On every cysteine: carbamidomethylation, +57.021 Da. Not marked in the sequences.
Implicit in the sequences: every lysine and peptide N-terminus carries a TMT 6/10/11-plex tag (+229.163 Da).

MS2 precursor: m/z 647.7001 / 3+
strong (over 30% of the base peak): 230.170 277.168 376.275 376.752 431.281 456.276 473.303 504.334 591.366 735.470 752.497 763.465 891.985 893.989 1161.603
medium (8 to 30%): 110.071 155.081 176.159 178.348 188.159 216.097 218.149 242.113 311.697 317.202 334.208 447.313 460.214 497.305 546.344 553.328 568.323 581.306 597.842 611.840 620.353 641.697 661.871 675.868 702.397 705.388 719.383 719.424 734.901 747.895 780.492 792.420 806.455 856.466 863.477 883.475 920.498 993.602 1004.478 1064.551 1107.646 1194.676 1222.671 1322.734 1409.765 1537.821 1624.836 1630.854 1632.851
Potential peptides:
1) SRPPLPGSGGSQSGAK [high]
PTMs: only the fixed ones
Calculated mass: 1940.0845 Da
Mass error: -3.1 ppm
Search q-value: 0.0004
Precursor neutral mass: 1940.078 Da
Order taken from the database: G7-S8
Peak assignments:
456.276: b2-NH3
591.366: y4
230.170: intact tag
504.334: y3
376.275: y1
763.465: b5-NH3
752.497: a5
277.168: b3-NH3(2+)
1161.603: y11
473.303: b2
1194.676: a11
780.492: b5
447.313: y2
675.868: b12(2+)
702.397: y5-NH3
1064.551: y10
568.323: b10(2+)
641.697: p-H2O(3+)
719.424: y5
920.498: y8
611.840: b11(2+)
581.306: y11(2+)
553.328: b3-NH3
806.455: y6
747.895: b14(2+)
317.202: b1
719.383: b13(2+)
1222.671: b11
155.081: int PG
863.477: y7
216.097: int SQ
242.113: int PGS
734.901: y14(2+)
334.208: b4(2+)

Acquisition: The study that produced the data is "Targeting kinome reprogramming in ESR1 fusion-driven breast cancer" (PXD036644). The study covers Homo sapiens and Mus musculus. Digestion of the proteins employed trypsin. Setup: LTQ Orbitrap, HCD.